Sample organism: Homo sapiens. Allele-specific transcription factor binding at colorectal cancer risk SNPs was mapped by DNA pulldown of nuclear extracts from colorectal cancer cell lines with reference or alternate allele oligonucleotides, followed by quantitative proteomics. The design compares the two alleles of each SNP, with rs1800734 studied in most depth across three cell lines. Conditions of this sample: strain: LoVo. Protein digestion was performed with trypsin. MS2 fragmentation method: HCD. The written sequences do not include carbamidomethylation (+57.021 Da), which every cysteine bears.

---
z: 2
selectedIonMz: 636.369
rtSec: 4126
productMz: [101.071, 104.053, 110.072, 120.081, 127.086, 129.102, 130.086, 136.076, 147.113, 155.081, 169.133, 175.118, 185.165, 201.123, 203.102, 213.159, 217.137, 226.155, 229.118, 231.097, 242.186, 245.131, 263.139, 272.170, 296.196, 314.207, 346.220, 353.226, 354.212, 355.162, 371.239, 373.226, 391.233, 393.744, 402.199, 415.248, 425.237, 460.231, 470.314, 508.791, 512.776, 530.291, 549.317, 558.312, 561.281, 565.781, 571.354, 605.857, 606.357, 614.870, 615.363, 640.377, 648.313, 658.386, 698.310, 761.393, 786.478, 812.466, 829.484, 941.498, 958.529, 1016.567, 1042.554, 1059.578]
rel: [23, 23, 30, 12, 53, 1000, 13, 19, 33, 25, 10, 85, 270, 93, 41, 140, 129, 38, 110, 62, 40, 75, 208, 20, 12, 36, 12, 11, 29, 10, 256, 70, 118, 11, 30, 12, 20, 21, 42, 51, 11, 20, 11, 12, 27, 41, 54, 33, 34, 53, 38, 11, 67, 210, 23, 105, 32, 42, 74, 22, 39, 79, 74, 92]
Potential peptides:
  IVTEK(carb)STVPVR - 99%
Mods: carbamylation on K5
Molecular formula: C55H98N16O18
Bonds covered: 7 of 10
Protein match: UDP-glucose 6-dehydrogenase (UGDH, O60701)
Position in protein: 125-135
Protein's organism: Homo sapiens
Neutral mass: 1270.723 Da
Interpreted peaks: y1 = 175.118, a2 = 185.165, b2 = 213.159, b3-H2O = 296.196, b3 = 314.207, y3-H2O = 353.226, y3-NH3 = 354.212, y3 = 371.239, internal TEK(carb) = 402.199, y7^2 = 415.248, b4-H2O = 425.237, y9^2 = 530.291, b10^2 = 549.317, y5 = 571.354, y6-H2O = 640.377, y6 = 658.386, y7-NH3 = 812.466, y7 = 829.484, y8-NH3 = 941.498, y8 = 958.529, y9-NH3 = 1042.554, y9 = 1059.578